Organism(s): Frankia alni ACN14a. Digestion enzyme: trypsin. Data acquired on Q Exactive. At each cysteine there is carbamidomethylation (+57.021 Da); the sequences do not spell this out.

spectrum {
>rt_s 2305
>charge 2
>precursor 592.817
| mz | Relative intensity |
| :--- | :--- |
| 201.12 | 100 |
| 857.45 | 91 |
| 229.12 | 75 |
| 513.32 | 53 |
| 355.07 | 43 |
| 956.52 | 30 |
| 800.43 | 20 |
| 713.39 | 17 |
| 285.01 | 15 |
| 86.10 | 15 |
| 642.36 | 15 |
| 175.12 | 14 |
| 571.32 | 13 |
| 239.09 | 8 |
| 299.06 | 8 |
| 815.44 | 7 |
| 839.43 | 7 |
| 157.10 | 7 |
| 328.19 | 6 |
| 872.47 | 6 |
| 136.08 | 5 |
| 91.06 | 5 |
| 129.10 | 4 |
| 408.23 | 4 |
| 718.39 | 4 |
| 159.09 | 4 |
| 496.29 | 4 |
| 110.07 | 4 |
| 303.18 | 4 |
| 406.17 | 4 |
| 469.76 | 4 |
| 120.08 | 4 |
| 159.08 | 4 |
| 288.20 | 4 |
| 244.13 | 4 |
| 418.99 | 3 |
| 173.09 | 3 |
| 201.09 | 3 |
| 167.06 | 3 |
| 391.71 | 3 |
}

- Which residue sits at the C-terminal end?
  Arginine (R)

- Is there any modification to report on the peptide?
  No.

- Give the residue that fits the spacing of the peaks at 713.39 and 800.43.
  For a gap of 87.04, the match is serine (S), with residue mass 87.03.

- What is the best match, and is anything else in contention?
  1) DIVGSAEPLGAR, very strong, 99%

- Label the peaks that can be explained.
  175.12 [y1] | 303.18 [y3] | 513.32 [y5] | 642.36 [y6] | 713.39 [y7] | 800.43 [y8] | 857.45 [y9] | 956.52 [y10] | 229.12 [b2] | 328.19 [b3] | 496.29 [y5-NH3] | 391.71 [y8-H2O++] | 839.43 [y9-H2O] | 469.76 [y10-H2O++] | 201.12 [a2] | 129.10 [internal-VG-CO] | 157.10 [internal-VG] | 159.08 [internal-SA] | 244.13 [internal-VGS] | 86.10 [immonium L/I]
Probably co-isolated: EANGPFGPELR/2 at m/z 593.80, with 201.09 [b2] | 288.20 [y2] | 571.32 [y5] | 718.39 [y6] | 815.44 [y7] | 872.47 [y8]